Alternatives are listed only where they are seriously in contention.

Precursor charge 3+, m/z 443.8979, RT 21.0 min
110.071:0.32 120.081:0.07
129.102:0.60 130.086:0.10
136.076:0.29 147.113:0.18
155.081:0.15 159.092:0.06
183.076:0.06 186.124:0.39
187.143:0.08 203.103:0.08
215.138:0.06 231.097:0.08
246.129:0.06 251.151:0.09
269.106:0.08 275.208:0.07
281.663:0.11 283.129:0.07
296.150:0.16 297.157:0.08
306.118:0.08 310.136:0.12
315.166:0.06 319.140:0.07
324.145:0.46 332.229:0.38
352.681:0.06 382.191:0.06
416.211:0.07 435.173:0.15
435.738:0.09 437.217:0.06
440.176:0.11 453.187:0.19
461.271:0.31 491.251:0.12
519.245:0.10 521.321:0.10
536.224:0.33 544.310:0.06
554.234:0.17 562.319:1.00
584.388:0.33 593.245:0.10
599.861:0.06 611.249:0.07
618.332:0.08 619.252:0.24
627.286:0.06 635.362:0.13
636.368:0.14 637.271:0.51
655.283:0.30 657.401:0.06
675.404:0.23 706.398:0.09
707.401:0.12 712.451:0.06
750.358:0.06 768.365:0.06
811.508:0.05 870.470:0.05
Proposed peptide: HWETTLTEGKK - confident
Modified residues: none; Precursor error: -0.4 ppm; Share of listed intensity explained: 67%; Backbone bonds with an ion: 9 of 10; Measured neutral mass: 1328.672 Da; Order taken from the database: H1-W2
Peaks accounted for:
110.071:0.32[imm. H] 120.081:0.07[unknown]
129.102:0.60[y1-18] 130.086:0.10[y1-17]
136.076:0.29[unknown] 147.113:0.18[y1]
155.081:0.15[unknown] 159.092:0.06[imm. W]
183.076:0.06[unknown] 186.124:0.39[int. GK]
187.143:0.08[int. TL-28] 203.103:0.08[int. TT]
215.138:0.06[int. TL] 231.097:0.08[int. ET]
246.129:0.06[unknown] 251.151:0.09[unknown]
269.106:0.08[unknown] 275.208:0.07[y2]
281.663:0.11[y5^2+] 283.129:0.07[unknown]
296.150:0.16[a2] 297.157:0.08[int. EGK-18]
306.118:0.08[unknown] 310.136:0.12[unknown]
315.166:0.06[int. EGK] 319.140:0.07[b5-18^2+]
324.145:0.46[b2] 332.229:0.38[y3]
352.681:0.06[unknown] 382.191:0.06[unknown]
416.211:0.07[int. TEGK] 435.173:0.15[b3-18]
435.738:0.09[unknown] 437.217:0.06[unknown]
440.176:0.11[unknown] 453.187:0.19[b3]
461.271:0.31[y4] 491.251:0.12[unknown]
519.245:0.10[unknown] 521.321:0.10[unknown]
536.224:0.33[b4-18] 544.310:0.06[y5-18]
554.234:0.17[b4] 562.319:1.00[y5]
584.388:0.33[unknown] 593.245:0.10[unknown]
599.861:0.06[unknown] 611.249:0.07[unknown]
618.332:0.08[unknown] 619.252:0.24[unknown]
627.286:0.06[a5] 635.362:0.13[unknown]
636.368:0.14[unknown] 637.271:0.51[b5-18]
655.283:0.30[b5] 657.401:0.06[unknown]
675.404:0.23[y6] 706.398:0.09[unknown]
707.401:0.12[unknown] 712.451:0.06[unknown]
750.358:0.06[b6-18] 768.365:0.06[b6]
811.508:0.05[unknown] 870.470:0.05[unknown]
Apparently also in the isolation window: MHLHVQPLRAK/3 at m/z 443.92, with 269.106 (b2) | 382.191 (b3) | 519.245 (b4) | 584.388 (y5) | 712.451 (y6)

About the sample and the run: Sample details: run type: standard. Fragmentation technique: HCD. Material: synthetic peptides.